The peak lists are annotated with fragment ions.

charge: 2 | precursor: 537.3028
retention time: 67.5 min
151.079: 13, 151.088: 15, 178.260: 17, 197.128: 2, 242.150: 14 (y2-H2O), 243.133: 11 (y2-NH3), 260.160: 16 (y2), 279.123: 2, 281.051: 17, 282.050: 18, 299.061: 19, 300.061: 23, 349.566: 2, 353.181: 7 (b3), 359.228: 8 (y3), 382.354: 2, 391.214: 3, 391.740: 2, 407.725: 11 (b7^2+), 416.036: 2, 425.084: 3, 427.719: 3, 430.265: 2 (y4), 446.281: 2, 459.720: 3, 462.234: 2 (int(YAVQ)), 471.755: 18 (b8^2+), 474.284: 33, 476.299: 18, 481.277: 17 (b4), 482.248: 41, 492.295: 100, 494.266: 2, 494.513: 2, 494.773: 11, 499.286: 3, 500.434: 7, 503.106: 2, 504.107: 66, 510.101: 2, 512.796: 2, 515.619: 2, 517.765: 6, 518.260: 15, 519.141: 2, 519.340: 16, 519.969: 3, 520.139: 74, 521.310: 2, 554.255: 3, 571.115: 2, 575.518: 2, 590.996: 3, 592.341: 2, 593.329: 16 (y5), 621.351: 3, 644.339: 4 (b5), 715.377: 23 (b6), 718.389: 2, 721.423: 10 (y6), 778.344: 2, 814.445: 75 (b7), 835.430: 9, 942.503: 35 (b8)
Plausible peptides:
* [Gln->pyro-Glu]-QQLKYAVQI: 99%
Mods: cyclisation to pyroglutamate on the N-terminus
Molecular formula: C50H80N12O14
Calculated mass: 1072.5917 Da
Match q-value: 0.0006
Species: Homo sapiens
Measured neutral mass: 1072.591 Da
Residues the ladder does not order: Q1-L3

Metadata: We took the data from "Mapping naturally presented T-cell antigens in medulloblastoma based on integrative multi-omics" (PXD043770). The analysed material came from Homo sapiens. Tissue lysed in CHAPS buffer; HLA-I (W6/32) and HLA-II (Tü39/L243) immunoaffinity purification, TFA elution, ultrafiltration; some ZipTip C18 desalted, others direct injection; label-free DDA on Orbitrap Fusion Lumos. Experimental condition: material: brain tumor tissue; clinical group: medulloblastoma; extract: HLA class I immunoprecipitation (W6/32). Keep in mind that nobody digested this sample with a protease before measuring it. The instrument was Orbitrap Fusion Lumos, and the fragmentation method was CID.